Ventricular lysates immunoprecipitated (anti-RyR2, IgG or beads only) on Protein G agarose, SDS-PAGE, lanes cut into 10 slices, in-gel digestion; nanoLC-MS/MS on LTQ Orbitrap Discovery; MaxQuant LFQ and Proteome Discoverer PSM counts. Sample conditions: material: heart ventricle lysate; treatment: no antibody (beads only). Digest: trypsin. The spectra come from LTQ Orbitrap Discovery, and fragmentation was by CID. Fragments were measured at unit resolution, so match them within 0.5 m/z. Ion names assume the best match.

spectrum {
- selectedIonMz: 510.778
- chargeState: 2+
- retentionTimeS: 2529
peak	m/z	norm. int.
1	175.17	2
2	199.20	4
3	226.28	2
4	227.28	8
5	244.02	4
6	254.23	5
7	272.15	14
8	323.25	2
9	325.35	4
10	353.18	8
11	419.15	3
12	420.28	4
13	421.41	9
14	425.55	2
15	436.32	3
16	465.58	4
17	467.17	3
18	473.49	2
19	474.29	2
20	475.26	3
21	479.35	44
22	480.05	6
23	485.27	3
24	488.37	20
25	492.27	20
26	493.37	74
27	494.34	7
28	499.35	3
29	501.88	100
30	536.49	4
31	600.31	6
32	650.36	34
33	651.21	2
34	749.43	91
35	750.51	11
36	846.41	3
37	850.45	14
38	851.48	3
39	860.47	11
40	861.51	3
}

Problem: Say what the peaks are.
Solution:
175.17  y1+
254.23  b2-H2O+
272.15  b2+
353.18  b3-H2O+
421.41  y3+
485.27  b4+
501.88  prec-H2O++
600.31  b5+
650.36  y5+
651.21  y5+ isotope
749.43  y6+
750.51  y6+ isotope
846.41  b7+
850.45  y7+
851.48  y7+ isotope

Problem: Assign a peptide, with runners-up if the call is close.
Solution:
#1 [Carbamidomethyl]-LTVNDFVR - 85%

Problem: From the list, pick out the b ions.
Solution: b2, b4, b5 and b7.

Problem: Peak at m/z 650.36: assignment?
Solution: The identity of the m/z 650.36 peak is y5+: the last 5 residues (NDFVR), charge 1+.

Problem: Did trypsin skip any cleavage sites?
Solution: Count: 0.